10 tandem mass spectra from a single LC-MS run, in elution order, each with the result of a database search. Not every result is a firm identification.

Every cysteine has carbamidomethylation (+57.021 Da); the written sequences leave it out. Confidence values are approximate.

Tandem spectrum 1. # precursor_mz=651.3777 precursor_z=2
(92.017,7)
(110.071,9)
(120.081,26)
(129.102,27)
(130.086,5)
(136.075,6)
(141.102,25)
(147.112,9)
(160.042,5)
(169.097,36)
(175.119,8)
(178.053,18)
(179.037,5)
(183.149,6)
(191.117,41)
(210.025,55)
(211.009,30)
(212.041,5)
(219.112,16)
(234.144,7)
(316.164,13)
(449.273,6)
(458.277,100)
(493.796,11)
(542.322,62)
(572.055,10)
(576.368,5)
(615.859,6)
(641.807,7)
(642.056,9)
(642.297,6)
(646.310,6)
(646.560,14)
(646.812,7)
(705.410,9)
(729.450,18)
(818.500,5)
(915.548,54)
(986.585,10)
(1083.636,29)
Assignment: AFPAPIEKTISK (0.99)
Matched intensity: 69%
Assigned peaks:
- 147.112: y1
- 234.144: y2
- 576.368: y5
- 705.410: y6
- 818.500: y7
- 915.548: y8
- 458.277: y8++
- 986.585: y9
- 493.796: y9++
- 1083.636: y10
- 542.322: y10++
- 615.859: y11++
- 219.112: b2
- 316.164: b3
- 129.102: y1-H2O
- 130.086: y1-NH3
- 449.273: y8-H2O++
- 191.117: a2
- 141.102: internal PA-CO
- 169.097: internal PA
- 120.081: F immonium

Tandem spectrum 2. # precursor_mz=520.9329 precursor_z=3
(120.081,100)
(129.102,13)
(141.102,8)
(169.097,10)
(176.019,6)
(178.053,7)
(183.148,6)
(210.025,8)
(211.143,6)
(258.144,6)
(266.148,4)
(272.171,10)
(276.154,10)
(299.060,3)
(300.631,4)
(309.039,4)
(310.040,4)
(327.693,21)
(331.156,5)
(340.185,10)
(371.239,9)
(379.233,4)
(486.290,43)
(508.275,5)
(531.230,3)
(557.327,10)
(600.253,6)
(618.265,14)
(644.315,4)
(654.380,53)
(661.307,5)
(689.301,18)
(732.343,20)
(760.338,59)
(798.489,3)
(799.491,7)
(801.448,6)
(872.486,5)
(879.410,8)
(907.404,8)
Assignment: CRVN(deam)SAAFPAPIEK (0.90)
Matched intensity: 87%
Assigned peaks:
- 276.154: y2
- 486.290: y4
- 557.327: y5
- 654.380: y6
- 327.693: y6++
- 801.448: y7
- 872.486: y8
- 531.230: b4
- 618.265: b5
- 689.301: b6
- 760.338: b7
- 907.404: b8
- 129.102: y1-H2O
- 258.144: y2-H2O
- 600.253: b5-H2O
- 300.631: b5-H2O++
- 661.307: a6
- 732.343: a7
- 879.410: a8
- 141.102: internal PA-CO
- 169.097: internal PA
- 183.148: internal PI-CO
- 211.143: internal PI
- 266.148: internal PAP
- 340.185: internal PIE
- 379.233: internal PAPI
- 508.275: internal PAPIE
- 120.081: F immonium

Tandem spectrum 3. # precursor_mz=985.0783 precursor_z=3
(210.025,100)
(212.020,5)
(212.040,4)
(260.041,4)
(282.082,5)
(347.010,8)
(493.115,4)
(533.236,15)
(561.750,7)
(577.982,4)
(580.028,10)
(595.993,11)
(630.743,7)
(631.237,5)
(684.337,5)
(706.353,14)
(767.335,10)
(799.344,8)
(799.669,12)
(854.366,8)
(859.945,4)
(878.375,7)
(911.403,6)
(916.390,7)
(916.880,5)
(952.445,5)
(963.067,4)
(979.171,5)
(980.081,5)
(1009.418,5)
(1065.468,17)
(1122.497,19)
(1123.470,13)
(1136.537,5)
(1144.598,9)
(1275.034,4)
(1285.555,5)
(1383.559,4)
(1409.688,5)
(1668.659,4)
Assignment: SGNFGGSRN(deam)MGGPYGGGNYGPGGSGGSGGYGGR (0.50) / SGN(deam)FGGSRNMGGPYGGGNYGPGGSGGSGGYGGR (0.35) / something else (0.15)
Positional isomers that this scan does not fully resolve.
Assigned peaks, assuming the first:
- 767.335: y9
- 854.366: y10
- 911.403: y11
- 1065.468: y13
- 533.236: y13++
- 1122.497: y14
- 561.750: y14++
- 1285.555: y15
- 878.375: b9
- 1009.418: b10
- 1123.470: b12
- 1383.559: b14
- 1668.659: b18
- 916.390: b19++

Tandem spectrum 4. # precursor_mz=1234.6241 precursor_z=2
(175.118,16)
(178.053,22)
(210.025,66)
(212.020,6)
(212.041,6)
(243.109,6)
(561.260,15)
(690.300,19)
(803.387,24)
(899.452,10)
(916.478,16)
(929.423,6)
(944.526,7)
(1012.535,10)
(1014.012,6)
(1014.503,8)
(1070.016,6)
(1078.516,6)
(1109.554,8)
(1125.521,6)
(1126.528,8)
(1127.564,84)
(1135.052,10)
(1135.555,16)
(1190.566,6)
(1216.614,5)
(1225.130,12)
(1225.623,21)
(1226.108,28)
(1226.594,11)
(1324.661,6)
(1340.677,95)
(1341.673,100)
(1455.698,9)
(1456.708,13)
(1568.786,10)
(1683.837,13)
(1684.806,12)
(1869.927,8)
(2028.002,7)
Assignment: VVNQGTGKDLDPNNVIIEQEER as its M+1 isotope (0.75) / VVNQGTGKDLDPN(deam)NVIIEQEER (0.05) / something else (0.20)
The extra dalton could be deamidation or an isotope peak.
From protein: Zinc finger CCHC domain-containing protein 17 (ZCCHC17, Q9NP64)
Assigned peaks, assuming the first:
- 175.118: y1
- 561.260: y4
- 690.300: y5
- 803.387: y6
- 916.478: y7
- 1340.677: y11
- 1455.698: y12
- 1568.786: y13
- 1014.012: y18++
- 1135.052: y20++
- 899.452: b9
- 1012.535: b10
- 1127.564: b11
- 1226.594: y10-NH3
- 1126.528: y20-NH3++
- 1109.554: b11-H2O
- 1225.130: precursor-H2O++
- 1225.623: precursor-NH3++
- 243.109: internal NQ
- 1135.555: y20++ 13C
- 1341.673: y11 13C
- 1456.708: y12 13C

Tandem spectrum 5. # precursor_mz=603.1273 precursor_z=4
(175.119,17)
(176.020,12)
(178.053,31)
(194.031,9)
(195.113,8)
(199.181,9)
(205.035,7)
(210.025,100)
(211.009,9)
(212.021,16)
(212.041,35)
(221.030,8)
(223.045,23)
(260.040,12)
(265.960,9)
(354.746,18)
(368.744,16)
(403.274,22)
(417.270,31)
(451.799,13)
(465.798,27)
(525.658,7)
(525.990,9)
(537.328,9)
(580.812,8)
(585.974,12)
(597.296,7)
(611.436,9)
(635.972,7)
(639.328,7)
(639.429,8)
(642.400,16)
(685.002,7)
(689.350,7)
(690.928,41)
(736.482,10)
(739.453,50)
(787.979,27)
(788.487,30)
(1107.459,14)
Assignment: LRKQLPPPPPPIPPPRPLIQR as its M+2 isotope (0.90)
Matched intensity: 43%
From protein: E3 ubiquitin-protein ligase RBBP6 (RBBP6, Q7Z6E9)
Assigned peaks:
- 175.119: y1
- 537.328: y9++
- 642.400: y11++
- 690.928: y12++
- 739.453: y13++
- 787.979: y14++
- 525.658: y14+++
- 639.429: b5
- 736.482: b6
- 368.744: b6++
- 417.270: b7++
- 465.798: b8++
- 611.436: a5
- 525.990: y14+++ 13C
- 788.487: y14++ 13C

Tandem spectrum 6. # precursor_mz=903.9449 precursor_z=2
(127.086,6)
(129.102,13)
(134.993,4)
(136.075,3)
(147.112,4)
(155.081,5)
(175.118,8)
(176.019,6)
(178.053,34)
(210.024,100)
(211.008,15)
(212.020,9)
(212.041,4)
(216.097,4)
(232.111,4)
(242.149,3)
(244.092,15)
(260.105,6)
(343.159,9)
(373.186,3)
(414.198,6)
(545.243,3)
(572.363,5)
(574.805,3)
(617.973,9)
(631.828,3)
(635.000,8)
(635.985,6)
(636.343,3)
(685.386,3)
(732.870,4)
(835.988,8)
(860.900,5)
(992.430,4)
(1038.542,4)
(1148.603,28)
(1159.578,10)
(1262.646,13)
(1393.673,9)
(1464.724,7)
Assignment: N(deam)QVAMNPTNTVFDAKR (0.70) / NQ(deam)VAMNPTNTVFDAKR (0.20)
Positional isomers that this scan does not fully resolve.
Assigned peaks, assuming the first:
- 175.118: y1
- 636.343: y5
- 1148.603: y10
- 574.805: y10++
- 1262.646: y11
- 631.828: y11++
- 1393.673: y12
- 1464.724: y13
- 732.870: y13++
- 244.092: b2
- 343.159: b3
- 414.198: b4
- 545.243: b5
- 216.097: a2

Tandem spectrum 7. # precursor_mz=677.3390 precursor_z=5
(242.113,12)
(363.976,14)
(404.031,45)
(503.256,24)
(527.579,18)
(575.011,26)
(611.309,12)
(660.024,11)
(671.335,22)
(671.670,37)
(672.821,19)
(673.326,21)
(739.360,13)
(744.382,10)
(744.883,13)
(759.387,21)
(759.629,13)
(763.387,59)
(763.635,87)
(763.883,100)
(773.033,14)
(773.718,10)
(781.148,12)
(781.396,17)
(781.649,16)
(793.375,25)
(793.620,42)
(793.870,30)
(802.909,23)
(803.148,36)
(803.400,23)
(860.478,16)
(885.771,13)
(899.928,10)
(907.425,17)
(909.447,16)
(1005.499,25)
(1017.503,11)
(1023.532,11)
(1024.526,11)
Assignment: TASAPNLAETEKETAEHLDLAGASSRPKDSQR as its M+2 isotope (0.40) / TASAPN(deam)LAETEKETAEHLDLAGASSRPKDSQR as its M+1 isotope (0.20) / something else (0.40)
The extra dalton could be deamidation or an isotope peak.
Assigned peaks, assuming the first:
- 744.382: y14++
- 885.771: y24+++
- 909.447: y25+++
- 1017.503: y28+++
- 803.400: b24+++
- 242.113: b3-H2O
- 673.326: precursor-H2O^5
- 744.883: y14++ 13C

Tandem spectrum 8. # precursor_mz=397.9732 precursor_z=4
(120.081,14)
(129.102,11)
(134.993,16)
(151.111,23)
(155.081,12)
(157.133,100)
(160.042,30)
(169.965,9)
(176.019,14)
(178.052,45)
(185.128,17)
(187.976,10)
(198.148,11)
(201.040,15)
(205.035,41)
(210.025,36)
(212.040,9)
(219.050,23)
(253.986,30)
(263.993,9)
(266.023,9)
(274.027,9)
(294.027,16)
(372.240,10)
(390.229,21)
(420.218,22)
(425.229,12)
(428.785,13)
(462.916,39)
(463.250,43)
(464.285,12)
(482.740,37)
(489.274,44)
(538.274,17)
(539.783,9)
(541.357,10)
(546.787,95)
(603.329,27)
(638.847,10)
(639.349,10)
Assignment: AIQALN(deam)GRWFAGRK (0.90)
Matched intensity: 37%
From protein: Poly(U)-binding-splicing factor PUF60 (PUF60, Q9UHX1)
Assigned peaks:
- 489.274: y8++
- 546.787: y9++
- 603.329: y10++
- 638.847: y11++
- 185.128: b2
- 129.102: y1-H2O
- 538.274: y9-NH3++
- 157.133: a2
- 120.081: F immonium
- 639.349: y11++ 13C

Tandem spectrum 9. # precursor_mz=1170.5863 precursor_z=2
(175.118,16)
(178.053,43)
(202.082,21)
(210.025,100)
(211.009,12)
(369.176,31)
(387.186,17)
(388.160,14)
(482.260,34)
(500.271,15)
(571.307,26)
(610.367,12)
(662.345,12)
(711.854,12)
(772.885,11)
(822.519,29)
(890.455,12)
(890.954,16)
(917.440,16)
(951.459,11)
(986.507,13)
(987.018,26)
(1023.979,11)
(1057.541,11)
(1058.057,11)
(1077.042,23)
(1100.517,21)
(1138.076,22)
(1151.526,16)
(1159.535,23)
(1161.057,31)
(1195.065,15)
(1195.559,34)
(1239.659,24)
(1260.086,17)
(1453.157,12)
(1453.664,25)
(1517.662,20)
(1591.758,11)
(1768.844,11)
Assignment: LRANQSWEDSNTDLVPAPAVR as its M+1 isotope (0.60) / something else (0.40)
Assigned peaks:
- 175.118: y1
- 610.367: y6
- 822.519: y8
- 1239.659: y12
- 1100.517: b9
- 1517.662: b13

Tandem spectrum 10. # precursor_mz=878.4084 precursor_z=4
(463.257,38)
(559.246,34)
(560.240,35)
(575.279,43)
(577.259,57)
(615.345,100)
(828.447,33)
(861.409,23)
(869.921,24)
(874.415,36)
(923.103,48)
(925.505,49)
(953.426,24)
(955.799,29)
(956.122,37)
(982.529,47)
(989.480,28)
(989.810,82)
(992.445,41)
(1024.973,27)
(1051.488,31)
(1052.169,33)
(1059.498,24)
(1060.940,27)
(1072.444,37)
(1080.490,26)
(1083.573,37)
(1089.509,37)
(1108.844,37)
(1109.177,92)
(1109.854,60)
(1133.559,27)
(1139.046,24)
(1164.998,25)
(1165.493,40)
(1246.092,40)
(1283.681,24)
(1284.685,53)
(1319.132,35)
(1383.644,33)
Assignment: SVGDGETVEFDVVEGEKGAEAANVTGPGGVPVQGSK, carrying a calcium ion in place of two protons (+37.947 Da) at an undetermined site (0.40) / something else (0.60)
Assigned peaks:
- 615.345: y6
- 828.447: y9
- 925.505: y10
- 463.257: y10++
- 982.529: y11
- 1083.573: y12
- 1319.132: y27++
- 1383.644: y28++
- 955.799: y29+++
- 989.480: y30+++
- 1051.488: y32+++
- 1108.844: y34+++
- 953.426: b19++
- 1072.444: b21++
- 1164.998: b23++
- 1080.490: y23-NH3++
- 989.810: y30+++ 13C
- 1109.177: y34+++ 13C
- 1165.493: b23++ 13C

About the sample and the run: Species listed for the study: Homo sapiens and Mus musculus. Proteolysis was carried out with trypsin. Acquisition instrument: Q Exactive.